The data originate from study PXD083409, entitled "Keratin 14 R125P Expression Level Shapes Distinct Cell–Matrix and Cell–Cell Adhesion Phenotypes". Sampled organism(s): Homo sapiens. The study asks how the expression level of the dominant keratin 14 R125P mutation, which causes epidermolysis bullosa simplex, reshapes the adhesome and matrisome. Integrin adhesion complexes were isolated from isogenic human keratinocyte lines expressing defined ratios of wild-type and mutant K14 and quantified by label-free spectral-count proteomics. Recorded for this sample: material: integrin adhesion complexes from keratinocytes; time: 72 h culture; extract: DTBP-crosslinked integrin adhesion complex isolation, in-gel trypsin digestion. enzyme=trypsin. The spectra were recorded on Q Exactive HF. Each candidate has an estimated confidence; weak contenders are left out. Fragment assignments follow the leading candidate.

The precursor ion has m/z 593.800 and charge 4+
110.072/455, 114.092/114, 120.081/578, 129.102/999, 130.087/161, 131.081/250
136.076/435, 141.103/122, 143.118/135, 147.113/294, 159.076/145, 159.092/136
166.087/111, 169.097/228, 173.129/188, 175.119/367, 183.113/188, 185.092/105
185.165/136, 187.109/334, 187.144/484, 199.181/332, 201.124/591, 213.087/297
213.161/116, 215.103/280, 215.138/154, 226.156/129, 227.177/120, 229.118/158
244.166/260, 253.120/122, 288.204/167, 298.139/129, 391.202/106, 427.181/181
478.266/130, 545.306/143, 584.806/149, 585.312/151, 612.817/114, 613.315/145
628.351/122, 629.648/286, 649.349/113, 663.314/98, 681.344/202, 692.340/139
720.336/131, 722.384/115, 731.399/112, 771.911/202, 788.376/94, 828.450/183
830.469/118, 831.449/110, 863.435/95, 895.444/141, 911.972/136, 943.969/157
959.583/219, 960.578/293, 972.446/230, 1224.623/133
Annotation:
* 147.113 = y1
* 244.166 = y2
* 391.202 = y3
* 478.266 = y7^2+
* 1224.623 = y10
* 612.817 = y10^2+
* 681.344 = y11^2+
* 895.444 = y15^2+
* 943.969 = y16^2+
* 629.648 = y16^3+
* 215.103 = b2
* 129.102 = y1-H2O
* 130.087 = y1-NH3
* 226.156 = y2-H2O
* 649.349 = y11-CH4SO^2+
* 911.972 = y16-CH4SO^2+
* 187.109 = a2
* 427.181 = PDVD internal
* 663.314 = PDVDVH internal
* 110.072 = imm. H
* 159.092 = imm. W
* 613.315 = y10^2+ M+1
Best match: VDISAPDVDVHGPDWHLKM(ox)PK [secure, 99%]
Mods: oxidation on M19
Bond coverage: 9 of 20
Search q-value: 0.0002
Order taken from the database: V1-D2, I3-A5, D7-V10, G12-D14, W15-K18